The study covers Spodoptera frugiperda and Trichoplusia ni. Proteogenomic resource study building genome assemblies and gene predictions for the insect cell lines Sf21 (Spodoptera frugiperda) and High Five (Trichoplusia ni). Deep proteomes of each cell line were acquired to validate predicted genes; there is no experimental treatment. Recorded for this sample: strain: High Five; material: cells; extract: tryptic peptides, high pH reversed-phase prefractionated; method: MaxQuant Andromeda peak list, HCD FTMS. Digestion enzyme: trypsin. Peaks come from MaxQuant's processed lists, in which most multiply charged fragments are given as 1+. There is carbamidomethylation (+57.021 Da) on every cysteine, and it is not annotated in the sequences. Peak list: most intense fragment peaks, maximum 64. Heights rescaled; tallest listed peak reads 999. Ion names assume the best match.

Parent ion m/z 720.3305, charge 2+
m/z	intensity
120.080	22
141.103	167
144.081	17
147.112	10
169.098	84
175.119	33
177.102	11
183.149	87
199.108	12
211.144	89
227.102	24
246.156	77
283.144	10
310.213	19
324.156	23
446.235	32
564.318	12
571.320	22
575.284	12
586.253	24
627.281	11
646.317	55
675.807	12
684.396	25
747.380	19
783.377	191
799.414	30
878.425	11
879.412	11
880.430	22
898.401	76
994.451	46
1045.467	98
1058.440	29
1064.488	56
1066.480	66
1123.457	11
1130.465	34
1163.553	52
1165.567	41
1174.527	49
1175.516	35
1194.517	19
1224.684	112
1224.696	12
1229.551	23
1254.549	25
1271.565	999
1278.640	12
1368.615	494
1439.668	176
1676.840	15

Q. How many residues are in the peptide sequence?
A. It has 13 residues.

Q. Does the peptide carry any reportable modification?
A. None.

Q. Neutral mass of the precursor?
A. 1438.646 Da, the result of (m/z minus 1.00728) times 2.

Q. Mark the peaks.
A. 175.119 -> y1 +R, 246.156 -> y2 +A, 446.235 -> y4 +AE, 575.284 -> y5 +E, 646.317 -> y6 +A, 783.377 -> y7 +H, 898.401 -> y8 +D, 1045.467 -> y9 +F, 1174.527 -> y10 +E, 1271.565 -> y11 +P, 1368.615 -> y12 +P, 169.098 -> b2 +AP, 1194.517 -> b11, 1254.549 -> y11-NH3, 627.281 -> y11-H2O++, 675.807 -> y12-H2O++, 141.103 -> a2, 199.108 -> internal-PE-CO, 227.102 -> internal-PE, 324.156 -> internal-PPE, 586.253 -> internal-PPEFD, 120.080 -> Imm-F

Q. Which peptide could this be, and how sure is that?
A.
* APPEFDHAEAEAR (high, 99%)

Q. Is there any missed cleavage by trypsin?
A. Missed sites: 0.

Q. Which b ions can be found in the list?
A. b2 and b11.

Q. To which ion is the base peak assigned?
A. You are looking at y11 at m/z 1271.565, which corresponds to the last 11 residues (PEFDHAEAEAR), charge 1+.